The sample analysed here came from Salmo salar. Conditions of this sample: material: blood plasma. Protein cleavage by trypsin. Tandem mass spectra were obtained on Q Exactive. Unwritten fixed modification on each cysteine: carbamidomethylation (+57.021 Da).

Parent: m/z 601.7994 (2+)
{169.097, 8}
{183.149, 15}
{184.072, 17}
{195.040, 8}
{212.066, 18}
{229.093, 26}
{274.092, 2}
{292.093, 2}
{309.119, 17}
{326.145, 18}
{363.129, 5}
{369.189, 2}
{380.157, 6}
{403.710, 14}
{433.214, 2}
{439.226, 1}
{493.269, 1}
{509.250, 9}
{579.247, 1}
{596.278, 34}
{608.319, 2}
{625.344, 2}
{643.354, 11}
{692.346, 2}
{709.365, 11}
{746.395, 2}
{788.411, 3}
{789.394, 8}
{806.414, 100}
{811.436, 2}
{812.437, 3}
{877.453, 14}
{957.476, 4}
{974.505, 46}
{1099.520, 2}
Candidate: NNPAPISGGGRY
How sure: high, 99%
Alternatives: none
Precursor mass error: +0.2 ppm | Matched intensity: 81% | Cleavages seen: 6 of 11 | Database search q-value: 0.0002 | Protein's organism: Salmo salar | Neutral mass: 1201.584 Da | Residues whose order the peaks leave open: G8-Y12
Assigned peaks: 169.097 internal PA, 212.066 b(2)-NH3, 229.093 b(2), 309.119 b(3)-NH3, 326.145 b(3), 380.157 b(4)-NH3, 403.710 y(8)²⁺, 439.226 y(9)²⁺, 509.250 y(5), 579.247 y(6)-NH3, 596.278 y(6), 709.365 y(7), 788.411 y(8)-H2O, 789.394 y(8)-NH3, 806.414 y(8), 877.453 y(9), 957.476 y(10)-NH3, 974.505 y(10)